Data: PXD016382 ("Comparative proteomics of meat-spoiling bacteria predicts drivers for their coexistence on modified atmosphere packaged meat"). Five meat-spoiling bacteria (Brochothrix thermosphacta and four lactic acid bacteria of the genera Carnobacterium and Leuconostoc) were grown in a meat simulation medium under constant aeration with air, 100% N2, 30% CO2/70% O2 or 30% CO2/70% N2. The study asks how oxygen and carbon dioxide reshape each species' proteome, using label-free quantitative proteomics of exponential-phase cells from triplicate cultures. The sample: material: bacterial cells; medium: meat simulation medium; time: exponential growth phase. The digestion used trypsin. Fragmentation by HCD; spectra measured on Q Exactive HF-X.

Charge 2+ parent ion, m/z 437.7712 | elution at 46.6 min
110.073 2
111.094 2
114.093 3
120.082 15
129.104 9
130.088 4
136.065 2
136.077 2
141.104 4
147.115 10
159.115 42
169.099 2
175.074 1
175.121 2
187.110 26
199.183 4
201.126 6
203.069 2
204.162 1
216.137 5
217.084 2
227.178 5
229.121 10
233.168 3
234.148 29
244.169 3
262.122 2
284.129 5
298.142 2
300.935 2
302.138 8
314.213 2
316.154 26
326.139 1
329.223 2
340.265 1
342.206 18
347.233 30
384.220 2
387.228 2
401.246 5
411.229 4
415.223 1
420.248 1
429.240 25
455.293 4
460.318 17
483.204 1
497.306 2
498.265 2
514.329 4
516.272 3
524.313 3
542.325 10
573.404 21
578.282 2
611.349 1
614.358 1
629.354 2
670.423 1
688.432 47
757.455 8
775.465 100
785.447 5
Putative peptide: VSDLLLSK (prob. 99%)
Mass error: +12.2 ppm; Intensity explained: 84%; Bond coverage: 7 of 7; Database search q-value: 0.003; Organism: Leuconostoc gelidum; Neutral mass: 873.528 Da; Peptide ends: one end was not made by the enzyme; Order not shown by the fragments: none
Marked peaks:
129.104  y1-H2O
130.088  y1-NH3
147.115  y1
159.115  a2
169.099  b2-H2O
175.074  internal SD-CO
187.110  b2
199.183  internal LL-CO
201.126  internal LS
203.069  internal SD
216.137  y2-H2O
227.178  internal LL
229.121  internal DL
234.148  y2
284.129  b3-H2O
298.142  internal SDL-H2O
302.138  b3
314.213  internal LLS
316.154  internal SDL
329.223  y3-H2O
340.265  internal LLL
342.206  internal DLL
347.233  y3
387.228  a4
415.223  b4
429.240  internal SDLL
455.293  internal DLLL
460.318  y4
573.404  y5
670.423  y6-H2O
688.432  y6
757.455  y7-H2O
775.465  y7